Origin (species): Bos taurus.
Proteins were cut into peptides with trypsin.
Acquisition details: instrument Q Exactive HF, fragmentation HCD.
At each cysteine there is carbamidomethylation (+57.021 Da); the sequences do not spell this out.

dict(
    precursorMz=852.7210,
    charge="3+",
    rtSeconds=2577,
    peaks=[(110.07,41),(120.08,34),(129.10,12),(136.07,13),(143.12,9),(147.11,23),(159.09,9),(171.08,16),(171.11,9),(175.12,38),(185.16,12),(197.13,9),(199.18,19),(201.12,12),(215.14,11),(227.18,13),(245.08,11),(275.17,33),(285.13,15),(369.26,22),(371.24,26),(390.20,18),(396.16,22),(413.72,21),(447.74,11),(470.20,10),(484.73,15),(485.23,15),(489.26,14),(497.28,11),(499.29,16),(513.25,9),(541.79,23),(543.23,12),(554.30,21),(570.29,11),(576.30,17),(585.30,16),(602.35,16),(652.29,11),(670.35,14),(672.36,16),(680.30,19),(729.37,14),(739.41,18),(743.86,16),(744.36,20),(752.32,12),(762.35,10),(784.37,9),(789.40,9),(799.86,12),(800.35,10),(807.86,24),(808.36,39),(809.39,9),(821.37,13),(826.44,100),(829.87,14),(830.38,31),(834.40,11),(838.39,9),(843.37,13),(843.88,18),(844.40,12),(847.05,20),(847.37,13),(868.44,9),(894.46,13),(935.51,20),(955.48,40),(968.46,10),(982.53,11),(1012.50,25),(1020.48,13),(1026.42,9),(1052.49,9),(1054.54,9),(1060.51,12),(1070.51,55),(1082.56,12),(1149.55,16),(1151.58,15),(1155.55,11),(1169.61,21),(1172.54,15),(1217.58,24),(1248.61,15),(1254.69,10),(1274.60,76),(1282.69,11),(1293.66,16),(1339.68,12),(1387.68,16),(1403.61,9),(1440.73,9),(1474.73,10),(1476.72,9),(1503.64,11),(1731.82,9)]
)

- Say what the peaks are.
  {"110.07": "H immonium", "955.48": "y9", "120.08": "F immonium", "275.17": "y3", "1012.50": "y10", "147.11": "y1", "396.16": "b3-NH3", "680.30": "b5-NH3", "390.20": "y4", "739.41": "y7", "602.35": "y6", "1172.54": "y11", "489.26": "y5", "543.23": "b4-NH3", "752.32": "y14 2+", "799.86": "y15-H2O 2+", "201.12": "y2-NH3", "1503.64": "y14", "800.35": "y15-NH3 2+", "159.09": "W immonium"}

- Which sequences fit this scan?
  QFHFHWGITDDCGSEHLVDGAK
Probability: 0.99

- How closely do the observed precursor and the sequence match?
  Since the calculated m/z is 852.7169, the error works out to +4.8 ppm.

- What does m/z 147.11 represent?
  Assignment for m/z 147.11: y1, i.e. the last residue (K), charge 1+.

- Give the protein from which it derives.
  Carbonic anhydrase 1 (CA1, Q1LZA1), residues 93 to 114 (shared; other genes: 2).